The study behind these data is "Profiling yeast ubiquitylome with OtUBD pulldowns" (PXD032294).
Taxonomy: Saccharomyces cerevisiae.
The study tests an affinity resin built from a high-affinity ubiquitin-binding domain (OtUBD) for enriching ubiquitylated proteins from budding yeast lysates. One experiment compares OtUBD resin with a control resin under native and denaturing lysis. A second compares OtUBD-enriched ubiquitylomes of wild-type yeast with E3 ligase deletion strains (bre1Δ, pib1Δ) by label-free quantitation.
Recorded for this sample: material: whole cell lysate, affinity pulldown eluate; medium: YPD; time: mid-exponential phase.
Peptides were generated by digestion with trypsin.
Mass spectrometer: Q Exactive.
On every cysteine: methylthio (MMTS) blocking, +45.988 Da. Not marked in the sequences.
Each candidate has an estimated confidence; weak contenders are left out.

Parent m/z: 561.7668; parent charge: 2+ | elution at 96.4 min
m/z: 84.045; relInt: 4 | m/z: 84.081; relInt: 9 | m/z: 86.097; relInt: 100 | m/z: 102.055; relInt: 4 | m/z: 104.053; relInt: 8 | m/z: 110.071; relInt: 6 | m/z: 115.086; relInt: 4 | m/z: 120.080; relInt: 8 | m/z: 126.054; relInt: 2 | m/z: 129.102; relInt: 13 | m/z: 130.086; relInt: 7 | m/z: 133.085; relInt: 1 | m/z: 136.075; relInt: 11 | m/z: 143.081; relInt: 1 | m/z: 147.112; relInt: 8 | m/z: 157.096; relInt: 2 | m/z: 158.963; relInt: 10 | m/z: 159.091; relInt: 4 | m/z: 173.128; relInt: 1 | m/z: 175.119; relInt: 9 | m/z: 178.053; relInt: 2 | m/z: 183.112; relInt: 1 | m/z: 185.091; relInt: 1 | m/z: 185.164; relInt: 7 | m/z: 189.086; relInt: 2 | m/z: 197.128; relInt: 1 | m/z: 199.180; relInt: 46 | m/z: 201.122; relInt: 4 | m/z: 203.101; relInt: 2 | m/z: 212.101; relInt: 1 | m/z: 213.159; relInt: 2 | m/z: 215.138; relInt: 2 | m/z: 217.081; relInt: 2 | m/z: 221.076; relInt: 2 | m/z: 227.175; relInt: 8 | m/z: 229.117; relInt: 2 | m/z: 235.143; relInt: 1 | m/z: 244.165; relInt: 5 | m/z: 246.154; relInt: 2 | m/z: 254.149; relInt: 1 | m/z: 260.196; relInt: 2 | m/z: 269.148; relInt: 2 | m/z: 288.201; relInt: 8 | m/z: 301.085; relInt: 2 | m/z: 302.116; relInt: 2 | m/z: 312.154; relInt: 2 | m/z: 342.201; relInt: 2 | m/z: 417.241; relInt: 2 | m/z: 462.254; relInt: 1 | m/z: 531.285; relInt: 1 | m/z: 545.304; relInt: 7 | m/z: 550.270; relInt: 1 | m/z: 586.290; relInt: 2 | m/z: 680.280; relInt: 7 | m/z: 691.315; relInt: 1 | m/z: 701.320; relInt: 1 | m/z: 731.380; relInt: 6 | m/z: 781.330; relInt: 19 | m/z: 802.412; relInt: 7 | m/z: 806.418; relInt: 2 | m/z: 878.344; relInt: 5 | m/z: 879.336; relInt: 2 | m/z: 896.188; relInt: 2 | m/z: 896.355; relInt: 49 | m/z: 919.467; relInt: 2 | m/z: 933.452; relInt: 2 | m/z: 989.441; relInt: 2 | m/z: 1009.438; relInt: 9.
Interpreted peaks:
| m/z | ion |
|---|---|
| 86.097 | imm L/I |
| 896.355 | y7 |
| 199.180 | a2 |
| 781.330 | y6 |
| 1009.438 | y8 |
| 175.119 | y1 |
| 227.175 | b2 |
| 288.201 | y2 |
| 680.280 | y5 |
| 878.344 | y7-H2O |
| 201.122 | internal-LD-CO |
| 102.055 | imm E |
| 84.045 | imm E-H2O |
| 229.117 | internal-LD |
| 189.086 | internal-DT-CO |
| 342.201 | b3 |
| 879.336 | y7-NH3 |
| 217.081 | internal-DT |
| 417.241 | y3 |
| 531.285 | y4 |
Rank 1: LLDTCNEIR - very strong
Modifications: only the fixed ones
Molecular formula: C45H79N13O16S2
Calculated mass: 1121.5209 Da
Precursor mass error: -1.7 ppm
Share of listed intensity explained: 62%
Cleavages seen: 8 of 8
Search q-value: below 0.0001
Protein match: 3-ketodihydrosphingosine reductase TSC10 (TSC10, P38342)
Protein positions: 46-54
Organism: Saccharomyces cerevisiae